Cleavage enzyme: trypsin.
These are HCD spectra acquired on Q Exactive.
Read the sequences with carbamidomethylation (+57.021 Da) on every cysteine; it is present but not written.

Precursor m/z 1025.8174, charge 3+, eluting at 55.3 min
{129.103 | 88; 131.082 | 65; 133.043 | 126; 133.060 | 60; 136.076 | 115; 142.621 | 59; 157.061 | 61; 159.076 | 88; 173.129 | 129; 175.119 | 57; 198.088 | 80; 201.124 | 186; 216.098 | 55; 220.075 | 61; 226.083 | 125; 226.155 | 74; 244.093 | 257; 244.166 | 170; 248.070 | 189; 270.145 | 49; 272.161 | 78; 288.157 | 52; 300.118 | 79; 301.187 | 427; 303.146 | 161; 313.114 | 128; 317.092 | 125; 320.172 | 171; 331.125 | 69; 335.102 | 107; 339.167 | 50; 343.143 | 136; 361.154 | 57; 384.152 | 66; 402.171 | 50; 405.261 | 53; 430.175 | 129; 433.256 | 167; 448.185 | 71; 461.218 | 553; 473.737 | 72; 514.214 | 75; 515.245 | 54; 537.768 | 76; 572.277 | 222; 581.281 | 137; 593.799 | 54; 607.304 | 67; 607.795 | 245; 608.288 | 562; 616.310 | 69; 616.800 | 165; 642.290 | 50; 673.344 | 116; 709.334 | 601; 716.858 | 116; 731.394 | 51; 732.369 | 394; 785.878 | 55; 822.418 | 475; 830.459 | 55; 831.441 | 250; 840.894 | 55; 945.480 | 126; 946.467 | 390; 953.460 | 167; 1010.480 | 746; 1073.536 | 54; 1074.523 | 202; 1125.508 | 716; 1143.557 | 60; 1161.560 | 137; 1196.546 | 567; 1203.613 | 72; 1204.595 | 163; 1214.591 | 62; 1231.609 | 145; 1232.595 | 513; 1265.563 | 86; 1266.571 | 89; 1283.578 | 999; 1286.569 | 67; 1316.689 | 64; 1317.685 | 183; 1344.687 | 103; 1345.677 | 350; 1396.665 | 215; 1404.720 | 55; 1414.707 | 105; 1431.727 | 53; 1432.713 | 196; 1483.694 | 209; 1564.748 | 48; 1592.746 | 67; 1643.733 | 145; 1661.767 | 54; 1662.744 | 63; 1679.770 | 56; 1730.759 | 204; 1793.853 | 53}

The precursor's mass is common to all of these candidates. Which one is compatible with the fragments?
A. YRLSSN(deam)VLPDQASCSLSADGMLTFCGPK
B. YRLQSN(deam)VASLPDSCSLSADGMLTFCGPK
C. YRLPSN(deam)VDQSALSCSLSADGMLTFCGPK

C, YRLPSN(deam)VDQSALSCSLSADGMLTFCGPK. Ion types: b and y; matched: 24 for A, 24 for B and 34 for C.

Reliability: 95%
Peak annotations: 129.103 y1-H2O | 131.082 int SA-CO | 133.043 immonium C(cam) | 136.076 immonium Y | 159.076 int SA | 173.129 int LS-CO | 198.088 int QS-H2O | 201.124 int LS | 216.098 int QS | 220.075 int SC-CO | 226.155 y2-H2O | 244.093 int DQ | 244.166 y2 | 248.070 int SC | 270.145 int SLS-H2O | 272.161 int SAL | 288.157 int SLS | 300.118 int PSN(deam) | 301.187 y3 | 303.146 b2-NH3 | 313.114 int DQS-H2O | 317.092 int SCS-H2O | 320.172 b2 | 331.125 int DQS | 335.102 int SCS | 343.143 int LSC-H2O | 361.154 int LSC | 405.261 a3 | 433.256 b3 | 448.185 int LSCS | 461.218 y4 | 473.737 b8²⁺ | 514.214 int PSN(deam)VD | 537.768 b9²⁺ | 572.277 b10-H2O²⁺ | 581.281 b10²⁺ | 607.795 b11-H2O²⁺ | 608.288 y5 | 616.800 b11²⁺ | 642.290 y12²⁺ | 673.344 b12²⁺ | 709.334 y6 | 716.858 b13²⁺ | 732.369 b6 | 822.418 y7 | 831.441 b7 | 946.467 b8 | 953.460 y8 | 1010.480 y9 | 1074.523 b9 | 1125.508 y10 | 1161.560 b10 | 1196.546 y11 | 1204.595 a11 | 1214.591 b11-H2O | 1232.595 b11 | 1265.563 y12-H2O | 1266.571 y12-H2O iso1 | 1283.578 y12 | 1317.685 a12 | 1345.677 b12 | 1396.665 y13 | 1404.720 a13 | 1414.707 b13-H2O | 1432.713 b13 | 1483.694 y14 | 1564.748 a14 | 1592.746 b14 | 1643.733 y15 | 1661.767 b15-H2O | 1662.744 b15-NH3 | 1679.770 b15 | 1730.759 y16